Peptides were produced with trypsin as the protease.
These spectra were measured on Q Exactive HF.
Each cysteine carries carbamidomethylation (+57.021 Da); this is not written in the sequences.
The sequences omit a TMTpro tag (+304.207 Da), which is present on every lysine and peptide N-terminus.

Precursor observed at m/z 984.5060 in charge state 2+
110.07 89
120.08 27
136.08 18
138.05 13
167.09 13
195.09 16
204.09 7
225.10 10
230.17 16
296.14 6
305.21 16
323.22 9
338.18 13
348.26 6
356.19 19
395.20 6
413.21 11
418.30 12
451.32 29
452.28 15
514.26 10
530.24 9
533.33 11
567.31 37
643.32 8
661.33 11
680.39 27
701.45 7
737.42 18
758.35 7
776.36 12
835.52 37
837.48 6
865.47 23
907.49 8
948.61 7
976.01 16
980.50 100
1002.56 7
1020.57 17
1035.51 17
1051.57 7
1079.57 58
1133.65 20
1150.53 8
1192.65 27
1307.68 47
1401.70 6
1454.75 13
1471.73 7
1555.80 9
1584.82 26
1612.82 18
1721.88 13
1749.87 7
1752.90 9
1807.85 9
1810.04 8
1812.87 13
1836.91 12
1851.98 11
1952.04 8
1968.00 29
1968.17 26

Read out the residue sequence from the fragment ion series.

From precursor m/z 984.5060 and charge 2+, the neutral mass comes to 1966.997 Da.

y series, C-terminal end first, starting from the mass of water plus a proton (19.018):
y? 356.19: +337.17 = an open gap
y? 413.21: +57.02 = G
y? 514.26: +101.05 = T
y? 661.33: +147.07 = F
y? 776.36: +115.03 = D
y? 1401.70: +625.34 = an open gap
Step from the last y ion to MH+: 566.30 = perhaps D + F, or M + M, after taking off the terminal +304.21 (order unknown)

The b ladder begins at 1.007 (a proton) and is read from the N-terminus:
b1 452.28: +451.27 = F with the terminal +304.21
b2 567.31: +115.03 = D
b3 680.39: +113.08 = L/I
b4 737.42: +57.03 = G
b5 865.47: +128.05 = Q
b6 980.50: +115.03 = D
b7 1079.57: +99.07 = V
b8 1192.65: +113.08 = L/I
b9 1307.68: +115.03 = D
b10 1454.75: +147.07 = F
b11 1555.80: +101.05 = T
b12 1612.82: +57.02 = G
b13 1749.87: +137.05 = H
b14 1836.91: +87.04 = S
(MH+ - H2O) less the final b ion: 113.08 = L/I

The matched peptide reads FDLGQDVIDFTGHSL and has a calculated mass of 1966.996 Da. The mass differences alone cannot distinguish L from I.

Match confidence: near certain
Marked peaks: 356.19 -> y3; 413.21 -> y4; 514.26 -> y5; 661.33 -> y6; 776.36 -> y7; 1401.70 -> y13; 452.28 -> b1; 567.31 -> b2; 680.39 -> b3; 737.42 -> b4; 865.47 -> b5; 980.50 -> b6; 1079.57 -> b7; 1192.65 -> b8; 1307.68 -> b9; 1454.75 -> b10; 1555.80 -> b11; 1612.82 -> b12; 1749.87 -> b13; 1836.91 -> b14; 338.18 -> y3-18; 395.20 -> y4-18; 643.32 -> y6-18; 758.35 -> y7-18; 837.48 -> a5; 1051.57 -> a7; 1584.82 -> a12; 1721.88 -> a13; 1968.00 -> p; 167.09 -> int(GH-28); 195.09 -> int(GH); 225.10 -> int(HS); 296.14 -> int(TGH); 110.07 -> H immonium; 120.08 -> F immonium; 305.21 -> intact tag